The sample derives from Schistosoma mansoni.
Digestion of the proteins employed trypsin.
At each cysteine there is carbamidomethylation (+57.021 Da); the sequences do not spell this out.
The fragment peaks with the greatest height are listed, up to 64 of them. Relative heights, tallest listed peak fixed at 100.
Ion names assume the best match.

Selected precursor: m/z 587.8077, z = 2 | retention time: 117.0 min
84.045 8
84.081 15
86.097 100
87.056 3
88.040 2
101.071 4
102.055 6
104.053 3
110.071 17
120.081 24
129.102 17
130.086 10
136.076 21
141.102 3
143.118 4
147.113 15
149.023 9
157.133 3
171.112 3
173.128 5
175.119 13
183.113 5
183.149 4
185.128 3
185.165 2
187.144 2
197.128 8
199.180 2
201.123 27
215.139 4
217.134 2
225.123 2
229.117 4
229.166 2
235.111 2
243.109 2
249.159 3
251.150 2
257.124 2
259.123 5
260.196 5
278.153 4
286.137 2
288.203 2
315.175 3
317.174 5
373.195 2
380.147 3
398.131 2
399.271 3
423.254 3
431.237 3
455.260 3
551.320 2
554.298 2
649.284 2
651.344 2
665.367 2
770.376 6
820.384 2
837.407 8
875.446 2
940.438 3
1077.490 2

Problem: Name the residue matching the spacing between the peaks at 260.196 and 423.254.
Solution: It works out to 163.058, which fits tyrosine (Y) (residue mass 163.063).

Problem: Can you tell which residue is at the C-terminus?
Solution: That is lysine (K).

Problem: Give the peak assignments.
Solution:
mz,ion
84.045,a(1)
84.081,imm K-17
86.097,imm L/I
87.056,imm N
88.040,imm D
101.071,imm Q
129.102,y(1)-18
130.086,y(1)-17
136.076,imm Y
143.118,internal LG-28
147.113,y(1)
171.112,internal LG
197.128,a(2)
225.123,b(2)
243.109,internal NGA
260.196,y(2)
286.137,internal LGD
423.254,y(3)
551.320,y(5)
665.367,y(6)
820.384,y(8)-17
837.407,y(8)

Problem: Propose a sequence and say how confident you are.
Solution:
1. (pyro)-QLLGDNGAYIK (confidence 99%)

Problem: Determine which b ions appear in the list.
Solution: b2.

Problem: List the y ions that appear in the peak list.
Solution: y1, y2, y3, y5, y6 and y8.

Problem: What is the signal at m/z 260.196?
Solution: m/z 260.196 is y(2): the last 2 residues (IK), charge 1+.

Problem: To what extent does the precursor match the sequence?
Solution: A theoretical m/z of 587.8088 puts the error at -1.8 ppm.